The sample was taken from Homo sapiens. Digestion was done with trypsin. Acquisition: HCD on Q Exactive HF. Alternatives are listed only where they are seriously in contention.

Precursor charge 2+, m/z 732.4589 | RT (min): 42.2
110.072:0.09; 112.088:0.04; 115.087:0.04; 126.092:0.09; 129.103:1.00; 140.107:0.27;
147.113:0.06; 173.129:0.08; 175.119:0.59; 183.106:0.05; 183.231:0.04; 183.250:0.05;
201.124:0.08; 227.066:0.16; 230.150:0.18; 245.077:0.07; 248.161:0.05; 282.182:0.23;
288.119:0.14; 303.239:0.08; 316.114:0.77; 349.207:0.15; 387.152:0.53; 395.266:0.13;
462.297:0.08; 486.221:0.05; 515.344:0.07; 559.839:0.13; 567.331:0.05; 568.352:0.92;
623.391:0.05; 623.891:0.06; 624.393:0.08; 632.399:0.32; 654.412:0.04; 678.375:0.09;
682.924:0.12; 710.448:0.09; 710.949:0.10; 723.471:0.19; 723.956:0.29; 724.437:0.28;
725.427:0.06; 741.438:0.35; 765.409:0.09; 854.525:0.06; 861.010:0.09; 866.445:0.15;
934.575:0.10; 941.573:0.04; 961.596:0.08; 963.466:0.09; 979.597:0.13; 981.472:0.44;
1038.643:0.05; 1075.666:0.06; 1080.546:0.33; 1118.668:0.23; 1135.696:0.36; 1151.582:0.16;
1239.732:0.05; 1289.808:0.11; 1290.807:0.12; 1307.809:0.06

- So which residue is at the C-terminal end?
  Arginine, symbol R.

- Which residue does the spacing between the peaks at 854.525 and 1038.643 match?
  With a residue mass of 184.121, lysine (K) with propionylation matches the gap of 184.118.

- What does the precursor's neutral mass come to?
  1462.903 Da; that is (m/z − 1.00728) times 2.

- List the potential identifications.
  #1 VTKPK(+56.03)IPEAIRR [very likely]

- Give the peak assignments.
  175.119 → y1
515.344 → y4
741.438 → y6
854.525 → y7
1038.643 → y8
1135.696 → y9
568.352 → y9++
632.399 → y10++
682.924 → y11++
201.124 → b2
1289.808 → b11
1118.668 → y9-NH3
559.839 → y9-NH3++
623.391 → y10-H2O++
623.891 → y10-NH3++
173.129 → a2
395.266 → internal PK(+56.03)I
112.088 → imm. R-NH3
624.393 → y10-NH3++ 13C
1290.807 → b11 13C

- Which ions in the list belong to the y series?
  y1, y4, y6, y7, y8, y9, y10 and y11.

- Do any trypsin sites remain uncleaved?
  No cut occurred after R11, so the count is 1.